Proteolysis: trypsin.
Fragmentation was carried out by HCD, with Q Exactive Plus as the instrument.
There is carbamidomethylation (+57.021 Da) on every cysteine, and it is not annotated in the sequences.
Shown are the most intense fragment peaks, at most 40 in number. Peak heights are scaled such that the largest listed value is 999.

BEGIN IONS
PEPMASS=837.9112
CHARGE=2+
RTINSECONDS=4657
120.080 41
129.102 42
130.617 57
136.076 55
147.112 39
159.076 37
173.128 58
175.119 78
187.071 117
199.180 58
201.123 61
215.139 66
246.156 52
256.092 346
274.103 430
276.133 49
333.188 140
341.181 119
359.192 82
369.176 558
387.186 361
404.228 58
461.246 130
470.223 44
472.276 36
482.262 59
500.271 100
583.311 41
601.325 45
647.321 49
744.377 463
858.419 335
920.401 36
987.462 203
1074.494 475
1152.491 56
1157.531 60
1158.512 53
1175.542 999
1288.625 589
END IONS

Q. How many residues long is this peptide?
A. 16 residues.

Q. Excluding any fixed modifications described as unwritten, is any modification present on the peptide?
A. No, there is none to report.

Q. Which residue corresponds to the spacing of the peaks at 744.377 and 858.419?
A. It works out to 114.042, which fits asparagine (N) (residue mass 114.043).

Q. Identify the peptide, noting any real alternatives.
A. DASIITSENPWGASAR
Confidence: 99%
Next best: -

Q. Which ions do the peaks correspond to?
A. a2 (159.076), int(SI-28) (173.128), y1 (175.119), b2 (187.071), int(SI) (201.123), int(IT) (215.139), y2 (246.156), b3-18 (256.092), b3 (274.103), y3 (333.188), a4 (359.192), b4-18 (369.176), b4 (387.186), y4 (404.228), y5 (461.246), a5 (472.276), b5-18 (482.262), b5 (500.271), b6-18 (583.311), y6 (647.321), y7 (744.377), y8 (858.419), y9 (987.462), y10 (1074.494), y11-18 (1157.531), y11-17 (1158.512), y11 (1175.542), y12 (1288.625)

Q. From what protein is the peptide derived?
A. Germin-like protein (AXG93_492s1060, A0A176W3H6), residues 54 to 69; the same sequence is also encoded elsewhere (other genes: 1).

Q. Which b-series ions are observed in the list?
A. b2, b3, b4 and b5.